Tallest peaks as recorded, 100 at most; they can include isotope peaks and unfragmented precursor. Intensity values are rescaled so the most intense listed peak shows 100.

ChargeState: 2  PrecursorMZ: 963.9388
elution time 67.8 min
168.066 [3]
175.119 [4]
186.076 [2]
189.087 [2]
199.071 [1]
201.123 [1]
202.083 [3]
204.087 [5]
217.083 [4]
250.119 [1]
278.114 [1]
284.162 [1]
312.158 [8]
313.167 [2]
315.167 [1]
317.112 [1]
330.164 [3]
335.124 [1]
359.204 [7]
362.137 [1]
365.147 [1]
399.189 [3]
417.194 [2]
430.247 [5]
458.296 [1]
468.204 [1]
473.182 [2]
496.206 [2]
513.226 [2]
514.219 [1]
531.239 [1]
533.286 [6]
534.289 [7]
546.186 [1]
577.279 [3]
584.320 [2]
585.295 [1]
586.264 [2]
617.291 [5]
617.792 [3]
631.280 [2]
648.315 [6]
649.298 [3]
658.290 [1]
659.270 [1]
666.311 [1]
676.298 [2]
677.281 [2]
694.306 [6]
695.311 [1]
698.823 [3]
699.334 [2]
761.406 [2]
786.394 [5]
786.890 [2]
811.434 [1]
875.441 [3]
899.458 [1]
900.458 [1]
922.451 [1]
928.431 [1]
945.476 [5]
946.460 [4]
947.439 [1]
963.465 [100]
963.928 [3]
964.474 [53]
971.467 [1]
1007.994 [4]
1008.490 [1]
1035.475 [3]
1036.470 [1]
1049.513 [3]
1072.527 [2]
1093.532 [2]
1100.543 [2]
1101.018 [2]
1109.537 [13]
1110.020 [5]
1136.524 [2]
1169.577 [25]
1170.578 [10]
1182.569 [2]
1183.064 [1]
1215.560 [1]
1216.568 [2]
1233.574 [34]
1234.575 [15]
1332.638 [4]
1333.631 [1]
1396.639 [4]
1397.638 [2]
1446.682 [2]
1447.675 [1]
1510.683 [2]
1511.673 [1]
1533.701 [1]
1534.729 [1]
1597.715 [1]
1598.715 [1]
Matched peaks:
175.119 → y1
189.087 → a2
199.071 → b2-H2O
201.123 → internal LS
202.083 → internal SN
217.083 → b2
250.119 → internal NY-CO
278.114 → internal NY
312.158 → b3-H2O
315.167 → internal LSN
330.164 → b3
359.204 → y3
365.147 → internal SNY
399.189 → b4-H2O
430.247 → y4
473.182 → internal PTC[Carbamidomethyl]N
514.219 → b5-NH3
531.239 → b5
577.279 → y5
584.320 → y6-CH4SO
585.295 → y11-CH4SO++
586.264 → internal PTC[Carbamidomethyl]NI
617.291 → y11++
617.792 → y11++ M+1
648.315 → y6
666.311 → a6
676.298 → b6-H2O
677.281 → b6-NH3
694.306 → b6
695.311 → b6 M+1
698.823 → y12++
761.406 → y7
875.441 → y8
1035.475 → y9
1036.470 → y9 M+1
1072.527 → y10-CH4SO
1136.524 → y10
1169.577 → y11-CH4SO
1170.578 → y11-CH4SO M+1
1215.560 → y11-H2O
1233.574 → y11
1234.575 → y11 M+1
1332.638 → y12-CH4SO
1333.631 → y12-CH4SO M+1
1396.639 → y12
1397.638 → y12 M+1
1446.682 → y13-CH4SO
1447.675 → y13-CH4SO M+1
1510.683 → y13
1597.715 → y14
1598.715 → y14 M+1
Matches: {"DTLSNYPTC[Carbamidomethyl]NIAM[Oxidation]APSR": "99%"}
Theoretical neutral mass: 1925.8611 Da | Share of listed intensity explained: 43% | Bond coverage: 14 of 16 | Precursor neutral mass: 1925.863 Da

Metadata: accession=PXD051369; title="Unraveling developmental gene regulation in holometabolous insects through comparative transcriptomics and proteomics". Taxon: Bombyx mori. Experimental condition: material: whole animal; time: pupa, day 3 post-pupation; stage: pupa. Proteins were digested with trypsin. Fragmentation was carried out by HCD, with Orbitrap Exploris 480 as the instrument.